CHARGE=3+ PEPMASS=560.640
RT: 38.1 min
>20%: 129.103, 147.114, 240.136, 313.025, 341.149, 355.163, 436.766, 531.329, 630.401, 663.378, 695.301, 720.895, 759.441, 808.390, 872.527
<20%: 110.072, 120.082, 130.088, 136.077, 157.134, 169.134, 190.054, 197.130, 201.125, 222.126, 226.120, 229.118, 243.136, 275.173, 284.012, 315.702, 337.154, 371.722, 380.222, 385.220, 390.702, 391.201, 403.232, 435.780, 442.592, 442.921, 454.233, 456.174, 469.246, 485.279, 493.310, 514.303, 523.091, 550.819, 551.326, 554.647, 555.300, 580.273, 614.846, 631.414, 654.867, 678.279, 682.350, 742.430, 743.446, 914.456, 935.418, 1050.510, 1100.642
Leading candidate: (pyro)-QKDPQDILEVKERV
Posterior probability: 99%
Competing matches: none found
Mods: cyclisation to pyroglutamate on the N-terminus
Bond coverage: 10 of 13
Taxon: Homo sapiens
Precursor neutral mass: 1678.898 Da
Identified fragments: int DI-CO at 201.125 | b2-H2O at 222.126 | int PQ at 226.120 | int DI at 229.118 | b2 at 240.136 | int LE at 243.136 | y5²⁺ at 315.702 | b3-H2O at 337.154 | int DPQ at 341.149 | b3 at 355.163 | y6²⁺ at 380.222 | y3-H2O at 385.220 | y3 at 403.232 | y7²⁺ at 436.766 | int PQDI at 454.233 | int DPQD at 456.174 | int KDPQ at 469.246 | y8²⁺ at 493.310 | y4-NH3 at 514.303 | y4 at 531.329 | y9²⁺ at 550.819 | y9²⁺+i at 551.326 | b5 at 580.273 | y10²⁺ at 614.846 | y5 at 630.401 | y11-NH3²⁺ at 654.867 | y11²⁺ at 663.378 | b6-NH3 at 678.279 | b6 at 695.301 | y12²⁺ at 720.895 | y6 at 759.441 | b7 at 808.390 | y7 at 872.527 | b9 at 1050.510 | y9 at 1100.642

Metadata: Sample: Homo sapiens. The peptide ions were fragmented by HCD.